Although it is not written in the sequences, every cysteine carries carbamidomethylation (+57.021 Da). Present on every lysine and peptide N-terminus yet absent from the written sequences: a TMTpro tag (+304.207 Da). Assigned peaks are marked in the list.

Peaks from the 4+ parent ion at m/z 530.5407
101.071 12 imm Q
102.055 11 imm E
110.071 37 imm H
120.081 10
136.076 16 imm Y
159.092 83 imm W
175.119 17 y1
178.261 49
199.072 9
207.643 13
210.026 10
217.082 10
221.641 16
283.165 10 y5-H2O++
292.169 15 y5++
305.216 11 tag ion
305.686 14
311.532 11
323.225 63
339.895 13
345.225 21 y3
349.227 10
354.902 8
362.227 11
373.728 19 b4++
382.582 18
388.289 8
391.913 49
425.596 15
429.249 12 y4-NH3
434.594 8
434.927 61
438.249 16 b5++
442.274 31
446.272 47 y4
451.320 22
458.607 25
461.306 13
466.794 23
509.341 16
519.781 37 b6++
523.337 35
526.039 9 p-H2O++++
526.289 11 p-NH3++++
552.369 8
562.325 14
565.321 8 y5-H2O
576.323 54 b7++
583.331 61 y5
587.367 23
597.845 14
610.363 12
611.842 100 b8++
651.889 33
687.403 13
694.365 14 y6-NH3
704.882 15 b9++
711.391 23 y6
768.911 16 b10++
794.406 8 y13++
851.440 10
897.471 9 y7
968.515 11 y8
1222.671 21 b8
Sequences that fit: {"ARVDEYLAWQHTGLR": 0.99}
Chemical formula: C89[13C]7H148N26[15N]2O26; Calculated mass: 2118.1295 Da; Matched intensity: 51%; Bond coverage: 11 of 14; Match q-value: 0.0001; Protein match: Glutathione S-transferase theta-1 (Gstt1, Q64471); Protein positions: 93-107; Organism: Mus musculus; Neutral mass: 2118.134 Da; Stretches of unproven order: A1-R2, V3-D4, G13-L14

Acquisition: The sample was obtained from Mus musculus. Sample details: material: heart. For digestion, trypsin was used. Which instrument and fragmentation? Orbitrap Fusion Lumos and HCD.